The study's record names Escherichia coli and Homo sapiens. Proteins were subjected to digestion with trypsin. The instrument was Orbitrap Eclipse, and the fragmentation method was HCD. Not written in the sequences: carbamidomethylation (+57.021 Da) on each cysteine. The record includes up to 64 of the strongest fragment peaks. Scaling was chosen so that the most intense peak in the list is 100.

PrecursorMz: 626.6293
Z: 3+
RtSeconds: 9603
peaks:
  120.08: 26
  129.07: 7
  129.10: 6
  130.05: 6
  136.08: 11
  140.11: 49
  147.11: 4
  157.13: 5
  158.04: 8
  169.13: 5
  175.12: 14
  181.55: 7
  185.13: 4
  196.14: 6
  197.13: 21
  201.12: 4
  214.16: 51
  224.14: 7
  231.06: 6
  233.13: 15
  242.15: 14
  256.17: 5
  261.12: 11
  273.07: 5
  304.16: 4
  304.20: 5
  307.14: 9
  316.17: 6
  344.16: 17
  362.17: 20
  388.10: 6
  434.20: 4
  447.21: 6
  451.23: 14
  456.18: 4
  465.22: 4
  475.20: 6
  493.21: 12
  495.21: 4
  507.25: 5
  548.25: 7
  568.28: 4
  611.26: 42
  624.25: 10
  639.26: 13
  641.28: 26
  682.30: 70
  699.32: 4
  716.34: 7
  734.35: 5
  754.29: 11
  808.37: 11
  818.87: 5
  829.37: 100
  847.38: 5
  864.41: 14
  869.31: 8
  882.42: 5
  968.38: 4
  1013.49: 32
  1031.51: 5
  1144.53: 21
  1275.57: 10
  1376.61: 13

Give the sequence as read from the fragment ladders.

The precursor m/z of 626.6293 at charge 3+ translates to a neutral mass of 1876.866 Da.

For the y series, read from the C-terminus and start from water plus a proton (19.018):
y1 175.12: +156.10 = R
y2 304.16: +129.04 = E
y3 451.23: +147.07 = F
y4 611.26: +160.03 = C(+57.02)
y5 682.30: +71.04 = A
y6 829.37: +147.07 = F
y 1013.49: +184.12 = a gap, perhaps A + L/I
y 1144.53: +131.04 = M
y 1275.57: +131.04 = M
y 1376.61: +101.04 = T
The whole peptide (MH+) lies 501.26 above the last y ion, matching a gap, left open

b series from the N-terminal end, starting value H+ (1.007):
b2 242.15: +241.14 = a gap, perhaps L/I + Q
b 734.35: +492.20 = a gap, left open

From b 242.15, y 1376.61 and the neutral mass: 260.12 = a gap, perhaps L/I + M(+15.99), or P + Y

Together the steps give <241.14><260.12>TMM<184.12>FACFER, with each open stretch written as its mass.

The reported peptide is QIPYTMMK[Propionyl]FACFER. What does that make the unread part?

- QI: calculated 241.143, observed 241.14
- PY: calculated 260.116, observed 260.12
- K[Propionyl]: calculated 184.121, observed 184.12
Its calculated mass is 1876.867 Da, and the precursor gives 1876.866.

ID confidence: 90%
Ion assignments: 175.12 (y1); 304.16 (y2); 451.23 (y3); 611.26 (y4); 682.30 (y5); 829.37 (y6); 1013.49 (y7); 507.25 (y7(2+)); 1144.53 (y8); 1275.57 (y9); 1376.61 (y10); 818.87 (y12(2+)); 242.15 (b2); 734.35 (b6); 434.20 (y3-17); 224.14 (b2-18); 716.34 (b6-18); 847.38 (b7-18); 1031.51 (b8-18); 214.16 (a2); 233.13 (internal-PY-28); 261.12 (internal-PY); 316.17 (internal-MK[Propionyl]); 344.16 (internal-PYT-18); 362.17 (internal-PYT); 447.21 (internal-MMK[Propionyl]); 493.21 (internal-PYTM); 548.25 (internal-TMMK[Propionyl]); 624.25 (internal-PYTMM); 808.37 (internal-PYTMMK[Propionyl]); 120.08 (immonium F); 136.08 (immonium Y)